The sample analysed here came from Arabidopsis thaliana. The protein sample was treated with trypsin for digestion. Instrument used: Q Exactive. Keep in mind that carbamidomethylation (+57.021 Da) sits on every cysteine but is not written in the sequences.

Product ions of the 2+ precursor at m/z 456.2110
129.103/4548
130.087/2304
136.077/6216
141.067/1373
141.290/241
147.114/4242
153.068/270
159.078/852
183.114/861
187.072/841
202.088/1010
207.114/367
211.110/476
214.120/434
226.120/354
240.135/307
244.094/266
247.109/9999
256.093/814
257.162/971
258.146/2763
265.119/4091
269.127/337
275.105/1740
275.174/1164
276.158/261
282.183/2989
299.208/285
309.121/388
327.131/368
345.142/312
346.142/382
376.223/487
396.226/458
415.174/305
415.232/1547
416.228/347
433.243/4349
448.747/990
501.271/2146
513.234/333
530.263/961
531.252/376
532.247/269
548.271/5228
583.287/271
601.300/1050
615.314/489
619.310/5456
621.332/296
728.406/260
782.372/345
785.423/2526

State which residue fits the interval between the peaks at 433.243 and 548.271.
The gap is 115.028, which matches aspartate (D), residue mass 115.027.

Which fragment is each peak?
{"y1 +K": 147.114, "y2 +Q": 275.174, "y3 +T": 376.223, "y4 +G": 433.243, "y5 +D": 548.271, "y6 +A": 619.310, "y7 +Y": 782.372, "y1-H2O": 129.103, "y1-NH3": 130.087, "y2-H2O": 257.162, "y2-NH3": 258.146, "y4-H2O": 415.232, "y5-H2O": 530.263, "y5-NH3": 531.252, "y6-H2O": 601.300, "b2-H2O": 275.105, "b3-H2O": 346.142, "a2": 265.119, "internal GT-H2O": 141.067, "internal GT": 159.078, "internal AD": 187.072, "internal ADG": 244.094, "internal ADGT": 345.142, "immonium Y": 136.077}

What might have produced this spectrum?
EYADGTQK, probability 0.99

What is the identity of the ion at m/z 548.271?
The peak at m/z 548.271 comes from y5, that is, the last 5 residues (DGTQK), charge 1+.

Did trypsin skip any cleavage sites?
Missed cleavages: none.